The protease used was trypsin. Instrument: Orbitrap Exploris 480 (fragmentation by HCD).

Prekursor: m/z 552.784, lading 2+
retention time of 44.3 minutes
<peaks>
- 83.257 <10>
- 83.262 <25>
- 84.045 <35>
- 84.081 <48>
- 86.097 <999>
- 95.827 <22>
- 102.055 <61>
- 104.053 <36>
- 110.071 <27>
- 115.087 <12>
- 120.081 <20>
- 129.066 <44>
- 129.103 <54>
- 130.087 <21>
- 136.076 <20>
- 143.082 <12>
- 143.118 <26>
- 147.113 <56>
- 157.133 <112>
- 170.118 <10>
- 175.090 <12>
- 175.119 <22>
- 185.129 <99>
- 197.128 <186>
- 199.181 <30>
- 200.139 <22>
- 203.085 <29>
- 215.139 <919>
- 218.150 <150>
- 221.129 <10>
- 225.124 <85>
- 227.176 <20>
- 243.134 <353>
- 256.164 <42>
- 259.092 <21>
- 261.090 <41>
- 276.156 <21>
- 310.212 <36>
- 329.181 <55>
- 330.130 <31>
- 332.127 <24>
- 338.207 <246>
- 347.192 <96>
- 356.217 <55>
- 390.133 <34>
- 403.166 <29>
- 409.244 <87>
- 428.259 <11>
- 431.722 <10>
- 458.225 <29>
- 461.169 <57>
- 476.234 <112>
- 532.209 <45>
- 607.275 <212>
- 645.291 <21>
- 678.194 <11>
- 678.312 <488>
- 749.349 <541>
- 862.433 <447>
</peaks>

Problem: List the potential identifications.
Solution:
1. EILAAMEEAK, high

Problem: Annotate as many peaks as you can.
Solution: 84.045 = imm(E-18); 84.081 = imm(K-17); 86.097 = imm(L/I); 102.055 = a1; 104.053 = imm(M); 115.087 = AA-28 internal; 129.103 = y1-18; 130.087 = y1-17; 143.082 = AA internal; 147.113 = y1; 157.133 = LA-28 internal; 175.090 = AM-28 internal; 185.129 = LA internal; 199.181 = IL-28 internal; 200.139 = y2-18; 203.085 = AM internal; 215.139 = a2; 218.150 = y2; 225.124 = b2-18; 227.176 = IL internal; 243.134 = b2; 256.164 = LAA internal; 259.092 = EE internal; 261.090 = ME internal; 329.181 = y3-18; 330.130 = EEA internal; 332.127 = AME internal; 338.207 = b3-18; 347.192 = y3; 356.217 = b3; 390.133 = MEE internal; 403.166 = AAME internal; 409.244 = b4-18; 431.722 = y8^2; 458.225 = y4-18; 461.169 = AMEE internal; 476.234 = y4; 607.275 = y5; 678.312 = y6; 749.349 = y7; 862.433 = y8

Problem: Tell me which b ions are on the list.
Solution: b2 and b3.

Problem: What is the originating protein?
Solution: Citrate (Pro-3S)-lyase (Pden_0799, A1B067), residues 298 to 307.

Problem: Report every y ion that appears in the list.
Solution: y1, y2, y3, y4, y5, y6, y7 and y8.